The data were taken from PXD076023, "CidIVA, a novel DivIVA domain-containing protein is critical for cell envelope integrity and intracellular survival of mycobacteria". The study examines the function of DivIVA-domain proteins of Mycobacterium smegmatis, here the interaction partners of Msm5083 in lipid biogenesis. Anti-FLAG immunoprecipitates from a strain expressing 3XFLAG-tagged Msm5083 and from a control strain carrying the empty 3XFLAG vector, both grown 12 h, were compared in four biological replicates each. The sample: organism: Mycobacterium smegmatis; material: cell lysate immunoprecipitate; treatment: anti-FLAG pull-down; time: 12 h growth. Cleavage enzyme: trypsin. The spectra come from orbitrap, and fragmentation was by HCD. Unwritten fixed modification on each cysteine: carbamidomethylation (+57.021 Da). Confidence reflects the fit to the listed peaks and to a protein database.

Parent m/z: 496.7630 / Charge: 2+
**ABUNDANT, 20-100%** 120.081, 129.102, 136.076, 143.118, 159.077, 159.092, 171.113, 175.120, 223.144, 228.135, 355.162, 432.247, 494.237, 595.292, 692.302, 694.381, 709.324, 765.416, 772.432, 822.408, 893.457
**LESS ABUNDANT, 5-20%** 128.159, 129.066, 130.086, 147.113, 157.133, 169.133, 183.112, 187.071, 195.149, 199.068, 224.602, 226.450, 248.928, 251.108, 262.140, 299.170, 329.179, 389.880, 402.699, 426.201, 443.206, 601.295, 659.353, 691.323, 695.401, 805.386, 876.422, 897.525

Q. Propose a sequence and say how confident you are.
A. VALNTGFDR [very strong]

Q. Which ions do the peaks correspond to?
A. 120.08 -> imm. F; 143.12 -> a2; 159.08 -> int. TG; 171.11 -> b2; 175.12 -> y1; 228.14 -> int. LN; 299.17 -> int. ALN; 355.16 -> y6^2; 402.70 -> y7-H2O^2; 494.24 -> y4; 595.29 -> y5; 691.32 -> y6-H2O; 692.30 -> y6-NH3; 709.32 -> y6; 805.39 -> y7-NH3; 822.41 -> y7; 876.42 -> y8-NH3; 893.46 -> y8

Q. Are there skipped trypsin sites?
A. None.

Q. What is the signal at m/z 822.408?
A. m/z 822.408: y7, the last 7 residues (LNTGFDR), charge 1+.